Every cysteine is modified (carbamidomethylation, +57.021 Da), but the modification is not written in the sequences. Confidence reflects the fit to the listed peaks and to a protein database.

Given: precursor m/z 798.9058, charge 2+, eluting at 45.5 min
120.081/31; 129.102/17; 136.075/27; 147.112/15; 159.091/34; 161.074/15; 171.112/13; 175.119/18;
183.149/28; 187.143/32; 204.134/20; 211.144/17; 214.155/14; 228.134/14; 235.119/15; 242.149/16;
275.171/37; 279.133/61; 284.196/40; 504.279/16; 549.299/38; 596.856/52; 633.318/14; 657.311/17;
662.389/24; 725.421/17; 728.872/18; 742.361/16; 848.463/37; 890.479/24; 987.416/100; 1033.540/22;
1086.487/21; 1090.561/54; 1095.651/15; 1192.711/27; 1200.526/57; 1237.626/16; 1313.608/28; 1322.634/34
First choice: IGIINVPEWYDAGK, carrying a sodium ion in place of a proton (+21.982 Da) at an undetermined site - probable, 90%
Matched peaks:
* 987.416 = y8
* 1200.526 = y10
* 284.196 = b3
* 275.171 = y3
* 159.091 = Imm-W
* 1322.634 = b11
* 1313.608 = y11
* 136.075 = Imm-Y
* 1086.487 = y9
* 204.134 = y2
* 657.311 = y11^2
* 129.102 = y1-18
* 742.361 = y13^2
* 147.112 = y1
* 228.134 = int IN
* 171.112 = b2

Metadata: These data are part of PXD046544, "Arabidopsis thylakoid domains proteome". The sample is from Arabidopsis thaliana. Conditions of this sample: strain: Col-0; genotype: wild type; material: thylakoid stroma lamellae fraction. The proteins were cleaved with trypsin. The spectra come from Q Exactive, and fragmentation was by HCD.